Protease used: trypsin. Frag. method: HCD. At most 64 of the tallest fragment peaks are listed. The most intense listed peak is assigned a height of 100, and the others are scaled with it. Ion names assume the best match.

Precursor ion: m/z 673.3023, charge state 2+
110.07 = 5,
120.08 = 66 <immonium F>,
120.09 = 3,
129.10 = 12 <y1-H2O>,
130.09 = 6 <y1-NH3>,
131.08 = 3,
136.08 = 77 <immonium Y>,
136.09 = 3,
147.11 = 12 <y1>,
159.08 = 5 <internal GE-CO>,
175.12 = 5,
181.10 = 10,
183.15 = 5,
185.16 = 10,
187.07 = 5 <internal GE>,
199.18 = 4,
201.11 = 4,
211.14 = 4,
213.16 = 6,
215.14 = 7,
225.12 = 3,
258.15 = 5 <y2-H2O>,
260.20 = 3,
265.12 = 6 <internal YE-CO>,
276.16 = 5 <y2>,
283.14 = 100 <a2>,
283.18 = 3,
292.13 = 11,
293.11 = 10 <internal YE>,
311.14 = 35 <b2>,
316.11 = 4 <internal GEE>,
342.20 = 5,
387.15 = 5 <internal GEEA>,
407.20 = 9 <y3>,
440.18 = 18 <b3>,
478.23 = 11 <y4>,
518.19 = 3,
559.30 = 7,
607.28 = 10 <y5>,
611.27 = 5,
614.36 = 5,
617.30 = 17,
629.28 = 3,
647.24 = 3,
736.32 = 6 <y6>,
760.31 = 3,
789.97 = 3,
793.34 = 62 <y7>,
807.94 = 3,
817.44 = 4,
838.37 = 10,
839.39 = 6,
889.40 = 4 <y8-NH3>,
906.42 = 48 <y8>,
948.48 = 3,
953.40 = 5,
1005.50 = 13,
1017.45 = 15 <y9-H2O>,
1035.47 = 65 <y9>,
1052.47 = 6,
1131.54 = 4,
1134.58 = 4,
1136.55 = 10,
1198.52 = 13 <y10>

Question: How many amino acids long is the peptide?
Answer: 11 residues.

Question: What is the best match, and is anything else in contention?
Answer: FYELGEEAMEK (99%)
Likely interfering peptide: LPMGMTAENLAAK, charge 2, m/z 673.84; its peaks: b2 211.14, y8 817.44, y9 948.48, y10 1005.50, y11 1136.55